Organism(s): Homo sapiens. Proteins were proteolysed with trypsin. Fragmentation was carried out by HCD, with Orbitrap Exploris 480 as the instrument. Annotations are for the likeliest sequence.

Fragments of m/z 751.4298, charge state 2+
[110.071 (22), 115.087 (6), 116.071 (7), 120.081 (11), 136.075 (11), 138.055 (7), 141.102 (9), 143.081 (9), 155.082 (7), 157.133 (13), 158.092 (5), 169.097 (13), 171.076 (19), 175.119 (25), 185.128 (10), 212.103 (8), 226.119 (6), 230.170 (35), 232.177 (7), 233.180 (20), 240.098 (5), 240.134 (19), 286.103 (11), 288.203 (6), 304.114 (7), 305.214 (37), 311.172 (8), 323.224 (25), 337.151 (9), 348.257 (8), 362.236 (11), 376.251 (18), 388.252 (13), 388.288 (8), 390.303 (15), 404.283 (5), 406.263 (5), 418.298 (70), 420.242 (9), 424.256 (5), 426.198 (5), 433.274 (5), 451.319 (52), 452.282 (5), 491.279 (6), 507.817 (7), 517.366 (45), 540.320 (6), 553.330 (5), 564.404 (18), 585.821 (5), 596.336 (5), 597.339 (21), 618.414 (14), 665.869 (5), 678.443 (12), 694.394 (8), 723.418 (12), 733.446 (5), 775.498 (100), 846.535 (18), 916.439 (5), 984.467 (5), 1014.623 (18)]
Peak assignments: 157.13 a2 | 185.13 b2 | 240.13 PAA internal | 286.10 STD-H2O internal | 304.11 STD internal | 305.21 tag ion | 451.32 y1 | 507.82 y7++ | 564.40 y2 | 678.44 y3 | 775.50 y4 | 846.54 y5 | 1014.62 y7
First choice: ALSTDPAAPNLK(tmtpro) [99%]
Precursor error: -1.5 ppm
Explained intensity: 35%
From protein: Talin-1 (TLN1, Q9Y490)
Species: Homo sapiens